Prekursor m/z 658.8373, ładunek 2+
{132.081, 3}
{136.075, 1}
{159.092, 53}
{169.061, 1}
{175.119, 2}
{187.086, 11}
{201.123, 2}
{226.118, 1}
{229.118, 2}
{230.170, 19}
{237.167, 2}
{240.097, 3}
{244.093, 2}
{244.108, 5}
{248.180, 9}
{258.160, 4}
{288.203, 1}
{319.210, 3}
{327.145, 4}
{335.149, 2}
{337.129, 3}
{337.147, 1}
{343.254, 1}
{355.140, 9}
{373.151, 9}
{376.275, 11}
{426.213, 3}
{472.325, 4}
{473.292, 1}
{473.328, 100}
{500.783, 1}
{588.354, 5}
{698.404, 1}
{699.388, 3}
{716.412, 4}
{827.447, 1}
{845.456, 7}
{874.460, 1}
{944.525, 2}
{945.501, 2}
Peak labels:
376.275,y1
473.328,y2
588.354,y3
716.412,y4
845.456,y5
944.525,y6
373.151,b3
698.404,y4-H2O
699.388,y4-NH3
827.447,y5-H2O
169.061,b2-H2O
355.140,b3-H2O
201.123,internal-VE-CO
229.118,internal-VE
244.093,internal-QD
244.108,internal-GW
159.092,immonium W
230.170,tag ion
Possible peptides:
1. EGWVEQDPK[+229.1629], near certain
Mods: a TMT 6/10/11-plex tag on K9 | Elemental formula: C56[13C]4H90N13[15N]O19 | Precursor mass error: -0.8 ppm | Bond coverage: 6 of 8 | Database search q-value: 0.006 | Residues whose order the peaks leave open: E1-W3

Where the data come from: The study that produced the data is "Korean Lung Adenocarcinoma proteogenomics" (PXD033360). The biological material was derived from Homo sapiens. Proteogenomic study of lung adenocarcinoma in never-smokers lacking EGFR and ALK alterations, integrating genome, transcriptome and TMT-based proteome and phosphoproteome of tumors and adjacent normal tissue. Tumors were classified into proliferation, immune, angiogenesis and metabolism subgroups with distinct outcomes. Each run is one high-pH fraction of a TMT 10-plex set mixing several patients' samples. Experimental condition: material: lung tissue; clinical group: never-smoker lung adenocarcinoma without EGFR or ALK alteration; extract: tryptic peptides, high-pH reversed-phase fraction, global proteome; fraction: 23. Proteolysis was carried out with trypsin. Measured on Q Exactive (HCD).